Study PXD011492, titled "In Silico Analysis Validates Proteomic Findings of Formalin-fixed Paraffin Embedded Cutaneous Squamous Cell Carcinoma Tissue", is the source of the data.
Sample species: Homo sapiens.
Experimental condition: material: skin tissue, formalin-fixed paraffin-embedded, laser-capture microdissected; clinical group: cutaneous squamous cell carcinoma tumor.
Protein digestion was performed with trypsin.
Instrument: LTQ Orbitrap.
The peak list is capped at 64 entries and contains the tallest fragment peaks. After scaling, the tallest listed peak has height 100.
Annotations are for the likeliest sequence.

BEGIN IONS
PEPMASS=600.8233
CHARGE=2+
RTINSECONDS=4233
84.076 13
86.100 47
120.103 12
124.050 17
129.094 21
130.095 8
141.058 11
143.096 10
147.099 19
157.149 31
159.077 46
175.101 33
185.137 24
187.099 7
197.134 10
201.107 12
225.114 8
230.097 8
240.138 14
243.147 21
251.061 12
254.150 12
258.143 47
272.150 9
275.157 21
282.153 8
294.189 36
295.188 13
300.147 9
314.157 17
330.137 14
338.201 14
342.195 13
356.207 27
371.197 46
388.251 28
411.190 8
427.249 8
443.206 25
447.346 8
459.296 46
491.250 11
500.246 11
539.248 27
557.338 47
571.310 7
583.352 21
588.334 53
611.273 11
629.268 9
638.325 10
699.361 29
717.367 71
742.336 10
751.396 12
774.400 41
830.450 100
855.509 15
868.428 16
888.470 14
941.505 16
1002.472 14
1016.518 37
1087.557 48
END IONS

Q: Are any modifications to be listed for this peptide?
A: Affirmative: carbamidomethylation on E3.

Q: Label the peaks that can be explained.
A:
388.251 → y3
459.296 → y4
588.334 → y5
717.367 → y6
830.450 → y7
1016.518 → y8
1087.557 → y9
371.197 → b3
258.143 → y2-NH3
571.310 → y5-NH3
699.361 → y6-H2O
500.246 → y8-NH3(2+)

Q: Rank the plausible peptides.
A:
- LAE[Carbamidomethyl]LEEALQK (0.90)

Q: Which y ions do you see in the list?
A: y3, y4, y5, y6, y7, y8 and y9.

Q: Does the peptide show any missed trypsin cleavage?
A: None.